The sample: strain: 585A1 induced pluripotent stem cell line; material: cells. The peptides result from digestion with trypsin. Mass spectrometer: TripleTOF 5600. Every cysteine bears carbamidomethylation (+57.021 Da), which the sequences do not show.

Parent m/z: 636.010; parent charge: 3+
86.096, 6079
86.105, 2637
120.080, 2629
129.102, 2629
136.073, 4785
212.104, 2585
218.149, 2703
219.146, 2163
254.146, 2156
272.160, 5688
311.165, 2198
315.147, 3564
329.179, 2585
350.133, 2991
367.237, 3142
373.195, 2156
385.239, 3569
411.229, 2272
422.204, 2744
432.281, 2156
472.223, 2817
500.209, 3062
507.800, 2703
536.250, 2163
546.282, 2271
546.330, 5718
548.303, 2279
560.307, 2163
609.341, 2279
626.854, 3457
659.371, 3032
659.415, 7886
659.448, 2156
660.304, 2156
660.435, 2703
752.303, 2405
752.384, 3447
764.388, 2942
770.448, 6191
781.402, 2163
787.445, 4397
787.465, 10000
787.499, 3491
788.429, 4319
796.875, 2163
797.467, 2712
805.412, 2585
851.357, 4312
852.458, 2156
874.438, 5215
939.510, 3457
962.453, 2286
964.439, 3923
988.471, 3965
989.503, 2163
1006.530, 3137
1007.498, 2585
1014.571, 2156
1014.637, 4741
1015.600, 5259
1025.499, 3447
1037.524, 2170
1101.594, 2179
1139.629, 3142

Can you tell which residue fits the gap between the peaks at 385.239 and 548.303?
The gap equals 163.064 and corresponds to tyrosine (Y), which has a residue mass of 163.063.

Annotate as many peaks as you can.
86.096 imm. L/I | 129.102 y1-H2O | 136.073 imm. Y | 218.149 y2 | 254.146 b3-H2O | 272.160 b3 | 329.179 internal LNT | 350.133 internal YEG | 367.237 b4-H2O | 385.239 b4 | 432.281 y4 | 507.800 y9^2+ | 546.330 y5 | 548.303 b5 | 659.415 y6 | 752.384 y14-H2O^2+ | 770.448 y7-NH3 | 787.465 y7 | 805.412 b8 | 874.438 b9-H2O | 988.471 b10-H2O

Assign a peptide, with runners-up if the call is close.
IGTIYEGASNIQLNTIAK
Probability: 99%